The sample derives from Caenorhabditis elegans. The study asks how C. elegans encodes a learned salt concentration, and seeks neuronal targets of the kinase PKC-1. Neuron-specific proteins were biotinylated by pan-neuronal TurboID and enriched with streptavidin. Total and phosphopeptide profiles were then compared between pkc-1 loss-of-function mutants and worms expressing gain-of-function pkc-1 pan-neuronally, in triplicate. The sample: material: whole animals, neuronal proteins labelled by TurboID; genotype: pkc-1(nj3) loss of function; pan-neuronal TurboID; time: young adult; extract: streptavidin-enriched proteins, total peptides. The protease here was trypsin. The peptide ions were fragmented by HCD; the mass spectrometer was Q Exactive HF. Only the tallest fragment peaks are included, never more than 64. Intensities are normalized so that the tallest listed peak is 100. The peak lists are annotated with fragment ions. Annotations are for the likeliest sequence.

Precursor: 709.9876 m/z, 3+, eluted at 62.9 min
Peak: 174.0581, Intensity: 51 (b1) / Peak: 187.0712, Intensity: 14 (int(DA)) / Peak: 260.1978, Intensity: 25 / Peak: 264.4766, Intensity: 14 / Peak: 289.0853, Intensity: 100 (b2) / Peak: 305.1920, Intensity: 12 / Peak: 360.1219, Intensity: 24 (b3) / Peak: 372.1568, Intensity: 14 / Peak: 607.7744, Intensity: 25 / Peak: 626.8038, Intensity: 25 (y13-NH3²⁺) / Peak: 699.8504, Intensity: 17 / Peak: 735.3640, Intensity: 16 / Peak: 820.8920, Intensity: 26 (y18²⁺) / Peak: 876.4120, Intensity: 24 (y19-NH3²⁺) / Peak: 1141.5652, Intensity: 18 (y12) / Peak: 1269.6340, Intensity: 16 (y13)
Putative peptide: [+42.0106]-MDAQGDAGAQGGSQGGPRPSNK (confidence 90%)
Modifications: acetylation on the N-terminus | Elemental formula: C83H134N30O34S | Calculated monoisotopic mass: 2126.9399 Da | Precursor error: +0.5 ppm | Intensity explained: 71% | Backbone bonds with an ion: 6 of 21 | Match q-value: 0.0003 | Protein: Synaptobrevin-1 (snb-1, O02495) | Position in protein: 1-22 | Species: Caenorhabditis elegans | Residues the ladder does not order: G5-A9, G11-K22